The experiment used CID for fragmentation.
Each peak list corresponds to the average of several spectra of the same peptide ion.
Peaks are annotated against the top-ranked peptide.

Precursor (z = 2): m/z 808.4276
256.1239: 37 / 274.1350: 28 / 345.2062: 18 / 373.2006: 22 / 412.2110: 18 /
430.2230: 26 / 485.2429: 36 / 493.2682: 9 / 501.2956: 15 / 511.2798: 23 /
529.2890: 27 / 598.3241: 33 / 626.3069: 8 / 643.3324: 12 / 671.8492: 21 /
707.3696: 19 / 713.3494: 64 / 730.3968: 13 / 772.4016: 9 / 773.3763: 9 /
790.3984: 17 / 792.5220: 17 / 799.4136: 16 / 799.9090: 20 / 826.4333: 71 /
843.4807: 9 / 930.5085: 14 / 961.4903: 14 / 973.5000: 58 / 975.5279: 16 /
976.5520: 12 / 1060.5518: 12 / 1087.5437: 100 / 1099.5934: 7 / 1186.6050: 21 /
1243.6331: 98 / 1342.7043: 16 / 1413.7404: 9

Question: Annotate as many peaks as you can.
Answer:
- y3 +YFR, 485.2429
- y4 +I, 598.3241
- y5 +D, 713.3494
- y6 +I, 826.4333
- y7 +F, 973.5000
- y8 +N, 1087.5437
- y9 +V, 1186.6050
- y10 +G, 1243.6331
- y11 +V, 1342.7043
- y11++, 671.8492
- y12 +A, 1413.7404
- y12++, 707.3696
- b3 +TTA, 274.1350
- b4 +V, 373.2006
- b5 +G, 430.2230
- b6 +V, 529.2890
- b7 +N, 643.3324
- b8 +F, 790.3984
- b3-H2O, 256.1239
- b5-H2O, 412.2110
- b6-H2O, 511.2798
- b7-NH3, 626.3069
- b8-NH3, 773.3763
- a4, 345.2062
- a6, 501.2956
- precursor-H2O++, 799.4136
- precursor-NH3++, 799.9090

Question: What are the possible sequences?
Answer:
#1 TTAVGVNFIDIYFR: 99%

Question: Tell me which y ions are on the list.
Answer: y3, y4, y5, y6, y7, y8, y9, y10, y11 and y12.

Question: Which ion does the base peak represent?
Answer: Ion: y8. m/z: 1087.5437. Corresponds to the last 8 residues (NFIDIYFR), charge 1+.

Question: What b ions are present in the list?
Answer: b3, b4, b5, b6, b7 and b8.

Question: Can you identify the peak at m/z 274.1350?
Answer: mz=274.1350; ion=b3; description=the first 3 residues (TTA), charge 1+